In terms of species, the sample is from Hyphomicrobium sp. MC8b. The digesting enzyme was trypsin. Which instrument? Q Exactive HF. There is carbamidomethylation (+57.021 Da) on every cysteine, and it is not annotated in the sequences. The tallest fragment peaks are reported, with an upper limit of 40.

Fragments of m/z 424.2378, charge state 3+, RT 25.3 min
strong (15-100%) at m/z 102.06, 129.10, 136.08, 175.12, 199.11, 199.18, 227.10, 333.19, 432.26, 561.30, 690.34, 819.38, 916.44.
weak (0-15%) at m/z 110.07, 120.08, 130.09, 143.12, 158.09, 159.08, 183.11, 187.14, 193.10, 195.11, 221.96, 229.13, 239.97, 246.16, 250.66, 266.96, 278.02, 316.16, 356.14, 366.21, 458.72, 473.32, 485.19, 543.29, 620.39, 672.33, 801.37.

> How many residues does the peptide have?
It contains 11 residues.

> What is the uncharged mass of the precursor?
Take the m/z, subtract 1.00728, multiply what remains by 3, and you get 1269.692 Da.

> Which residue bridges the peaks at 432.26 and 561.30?
The spacing comes out at 129.04. That corresponds to glutamate (E), residue mass 129.04.

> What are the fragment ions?
m/z 175.12: y1
m/z 246.16: y2
m/z 333.19: y3
m/z 432.26: y4
m/z 561.30: y5
m/z 690.34: y6
m/z 819.38: y7
m/z 916.44: y8
m/z 458.72: y8^2+
m/z 158.09: y1-17
m/z 229.13: y2-17
m/z 316.16: y3-17
m/z 543.29: y5-18
m/z 672.33: y6-18
m/z 801.37: y7-18
m/z 199.18: a2
m/z 159.08: SA internal
m/z 199.11: PE-28 internal
m/z 227.10: PE internal
m/z 356.14: PEE internal
m/z 485.19: PEEE internal
m/z 102.06: imm(E)

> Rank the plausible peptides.
#1 LLKPEEEVSAR (very strong, 99%)

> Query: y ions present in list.
y1, y2, y3, y4, y5, y6, y7 and y8.